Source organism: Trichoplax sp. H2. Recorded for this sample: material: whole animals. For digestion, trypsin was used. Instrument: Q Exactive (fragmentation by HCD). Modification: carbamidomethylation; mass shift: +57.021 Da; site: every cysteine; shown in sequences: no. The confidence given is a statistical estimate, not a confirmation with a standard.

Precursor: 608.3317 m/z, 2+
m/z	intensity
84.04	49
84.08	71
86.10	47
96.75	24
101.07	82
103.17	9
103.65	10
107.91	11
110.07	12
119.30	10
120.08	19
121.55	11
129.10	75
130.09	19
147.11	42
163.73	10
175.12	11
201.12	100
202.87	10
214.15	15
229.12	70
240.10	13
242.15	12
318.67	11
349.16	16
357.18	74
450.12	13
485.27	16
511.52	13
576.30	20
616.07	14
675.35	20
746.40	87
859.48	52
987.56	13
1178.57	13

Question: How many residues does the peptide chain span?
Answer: 11 residues long.

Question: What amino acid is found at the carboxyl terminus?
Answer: Lysine (K)

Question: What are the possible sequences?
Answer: {"VEQLAVQETAK": 0.99}

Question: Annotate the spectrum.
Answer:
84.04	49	imm. E-H2O
84.08	71	imm. K-NH3
86.10	47	imm. L/I
96.75	24	unassigned
101.07	82	imm. Q
103.17	9	unassigned
103.65	10	unassigned
107.91	11	unassigned
110.07	12	unassigned
119.30	10	unassigned
120.08	19	unassigned
121.55	11	unassigned
129.10	75	y1-H2O
130.09	19	y1-NH3
147.11	42	y1
163.73	10	unassigned
175.12	11	unassigned
201.12	100	a2
202.87	10	unassigned
214.15	15	internal-QL-CO
229.12	70	b2
240.10	13	unassigned
242.15	12	internal-QL
318.67	11	unassigned
349.16	16	unassigned
357.18	74	b3
450.12	13	unassigned
485.27	16	y9-H2O(2+)
511.52	13	unassigned
576.30	20	y5
616.07	14	unassigned
675.35	20	y6
746.40	87	y7
859.48	52	y8
987.56	13	y9
1178.57	13	unassigned

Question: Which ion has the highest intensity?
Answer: m/z 201.12 = a2; the first 2 residues (VE), charge 1+, minus CO.

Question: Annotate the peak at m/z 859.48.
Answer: m/z 859.48 corresponds to y8, i.e. the last 8 residues (LAVQETAK), charge 1+.

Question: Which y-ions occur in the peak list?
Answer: y1, y5, y6, y7, y8 and y9.